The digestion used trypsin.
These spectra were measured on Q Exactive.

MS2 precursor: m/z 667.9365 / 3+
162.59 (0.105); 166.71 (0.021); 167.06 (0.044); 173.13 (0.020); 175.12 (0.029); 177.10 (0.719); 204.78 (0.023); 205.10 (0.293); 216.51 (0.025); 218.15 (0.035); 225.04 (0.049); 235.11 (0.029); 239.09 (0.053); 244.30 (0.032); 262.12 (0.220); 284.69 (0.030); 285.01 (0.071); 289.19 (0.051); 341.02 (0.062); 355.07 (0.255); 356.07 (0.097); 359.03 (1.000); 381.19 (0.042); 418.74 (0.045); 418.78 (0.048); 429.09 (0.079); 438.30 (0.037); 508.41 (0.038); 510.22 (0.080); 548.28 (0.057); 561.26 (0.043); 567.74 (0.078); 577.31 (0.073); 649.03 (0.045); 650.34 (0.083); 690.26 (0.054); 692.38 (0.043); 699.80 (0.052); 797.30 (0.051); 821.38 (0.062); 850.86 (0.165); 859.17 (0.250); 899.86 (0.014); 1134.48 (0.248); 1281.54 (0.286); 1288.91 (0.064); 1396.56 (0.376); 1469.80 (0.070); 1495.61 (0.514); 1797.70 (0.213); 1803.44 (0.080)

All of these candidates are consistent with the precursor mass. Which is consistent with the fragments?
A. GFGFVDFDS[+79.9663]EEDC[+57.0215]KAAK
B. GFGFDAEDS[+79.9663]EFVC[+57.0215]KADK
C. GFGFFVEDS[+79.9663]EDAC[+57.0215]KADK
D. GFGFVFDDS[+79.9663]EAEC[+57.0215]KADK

Answer: A
Matched b and y ion counts: 9 for A, 4 for B, 4 for C and 5 for D.

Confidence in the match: 0.99
Fragment ions: a2 177.10; b2 205.10; y2 218.15; b3 262.12; y3 289.19; y9-H3PO4++ 510.22; y10-H3PO4++ 567.74; y5 577.31; y11++ 690.26; y13++ 797.30; y7 821.38; y10-H3PO4 1134.48; y11-H3PO4 1281.54; y12-H3PO4 1396.56; y13-H3PO4 1495.61; y15 1797.70